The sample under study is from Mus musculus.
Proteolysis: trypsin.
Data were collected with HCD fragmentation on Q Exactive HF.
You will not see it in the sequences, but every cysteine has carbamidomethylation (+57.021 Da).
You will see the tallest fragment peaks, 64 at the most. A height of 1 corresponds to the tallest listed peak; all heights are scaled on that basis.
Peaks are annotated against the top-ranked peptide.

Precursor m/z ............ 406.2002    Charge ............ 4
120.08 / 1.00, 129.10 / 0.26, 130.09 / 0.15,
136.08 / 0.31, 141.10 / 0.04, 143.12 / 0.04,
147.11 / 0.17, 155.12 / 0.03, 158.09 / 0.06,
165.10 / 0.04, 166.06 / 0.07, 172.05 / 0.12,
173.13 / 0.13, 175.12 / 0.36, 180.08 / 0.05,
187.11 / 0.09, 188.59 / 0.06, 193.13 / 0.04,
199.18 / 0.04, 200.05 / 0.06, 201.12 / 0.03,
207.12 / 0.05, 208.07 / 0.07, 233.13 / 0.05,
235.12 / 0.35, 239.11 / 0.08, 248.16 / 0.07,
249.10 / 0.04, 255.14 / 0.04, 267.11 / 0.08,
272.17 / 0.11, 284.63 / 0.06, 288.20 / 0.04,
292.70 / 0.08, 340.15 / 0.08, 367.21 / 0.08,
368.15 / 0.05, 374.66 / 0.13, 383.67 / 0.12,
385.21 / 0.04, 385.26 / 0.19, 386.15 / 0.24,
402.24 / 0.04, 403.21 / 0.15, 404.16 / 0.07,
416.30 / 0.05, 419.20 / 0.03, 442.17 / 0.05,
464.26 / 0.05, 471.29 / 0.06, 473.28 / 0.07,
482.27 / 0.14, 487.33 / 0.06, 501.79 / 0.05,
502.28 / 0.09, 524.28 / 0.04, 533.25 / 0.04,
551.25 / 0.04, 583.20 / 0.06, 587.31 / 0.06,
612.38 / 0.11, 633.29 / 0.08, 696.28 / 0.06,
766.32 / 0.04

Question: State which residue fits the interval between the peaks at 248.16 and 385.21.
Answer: The spacing of 137.05 matches histidine (H), whose residue mass is 137.06.

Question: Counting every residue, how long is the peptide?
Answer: A total of 13 residues.

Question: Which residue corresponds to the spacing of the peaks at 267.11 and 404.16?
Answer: Gap of 137.05 observed, consistent with residue mass 137.06 for histidine (H).

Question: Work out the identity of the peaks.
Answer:
147.11	y1
248.16	y2
385.21	y3
482.27	y4
267.11	b2
404.16	b3
340.15	b5++
766.32	b6
383.67	b6++
129.10	y1-H2O
130.09	y1-NH3
367.21	y3-H2O
464.26	y4-H2O
233.13	y4-NH3++
249.10	b2-H2O
386.15	b3-H2O
374.66	b6-H2O++
239.11	a2
120.08	imm. F

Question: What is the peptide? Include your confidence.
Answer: HEHFQSLNFPHTK 99%

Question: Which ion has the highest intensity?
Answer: The m/z 120.08 peak is imm. F, meaning the immonium ion of phenylalanine.

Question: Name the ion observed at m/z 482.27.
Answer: You are looking at y4 at m/z 482.27, which corresponds to the last 4 residues (PHTK), charge 1+.

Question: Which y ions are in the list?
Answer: y1, y2, y3 and y4.

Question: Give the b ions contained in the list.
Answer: b2, b3, b5 and b6.